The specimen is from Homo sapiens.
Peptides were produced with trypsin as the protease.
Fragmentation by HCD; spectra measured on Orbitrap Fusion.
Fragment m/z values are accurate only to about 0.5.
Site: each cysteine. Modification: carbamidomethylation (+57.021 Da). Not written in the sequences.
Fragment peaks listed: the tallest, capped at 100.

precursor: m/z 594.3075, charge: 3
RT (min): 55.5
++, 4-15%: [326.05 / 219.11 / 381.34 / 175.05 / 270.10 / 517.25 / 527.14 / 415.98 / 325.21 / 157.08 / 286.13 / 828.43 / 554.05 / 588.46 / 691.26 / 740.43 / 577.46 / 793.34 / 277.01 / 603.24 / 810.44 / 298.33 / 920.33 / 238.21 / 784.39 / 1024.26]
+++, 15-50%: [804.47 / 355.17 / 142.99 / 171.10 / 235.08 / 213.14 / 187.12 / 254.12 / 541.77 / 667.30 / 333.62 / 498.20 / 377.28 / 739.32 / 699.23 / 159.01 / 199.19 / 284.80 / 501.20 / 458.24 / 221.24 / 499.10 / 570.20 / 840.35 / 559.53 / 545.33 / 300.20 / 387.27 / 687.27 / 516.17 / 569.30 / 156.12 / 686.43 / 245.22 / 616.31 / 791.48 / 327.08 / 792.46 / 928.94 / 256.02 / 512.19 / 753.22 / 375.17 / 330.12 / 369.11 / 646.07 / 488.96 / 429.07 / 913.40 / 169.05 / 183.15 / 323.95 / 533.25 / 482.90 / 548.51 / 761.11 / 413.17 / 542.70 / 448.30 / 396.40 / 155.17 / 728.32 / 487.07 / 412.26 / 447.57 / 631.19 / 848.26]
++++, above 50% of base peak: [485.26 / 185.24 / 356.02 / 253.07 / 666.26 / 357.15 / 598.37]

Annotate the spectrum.
156.12 y1; 253.07 y2; 323.95 y3; 498.20 y5; 666.26 y7; 333.62 y7 2+; 753.22 y8; 840.35 y9; 548.51 y12 2+; 213.14 b2; 300.20 b3; 458.24 b5; 686.43 b7; 828.43 b9; 235.08 y2-H2O; 739.32 b8-H2O; 804.47 b18-H2O 2+; 185.24 a2; 569.30 y6 or b6-H2O; 667.30 y7 M+1; 740.43 b8-H2O M+1

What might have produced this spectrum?
VLSASEVAALSSPASSAPH, very high

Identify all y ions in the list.
y1, y2, y3, y5, y7, y8, y9 and y12.

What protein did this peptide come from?
Chromodomain-helicase-DNA-binding protein 8 (CHD8, Q9HCK8), residues 421 to 439.

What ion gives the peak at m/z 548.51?
Assignment for m/z 548.51: y12 2+, i.e. the last 12 residues (AALSSPASSAPH), charge 2+.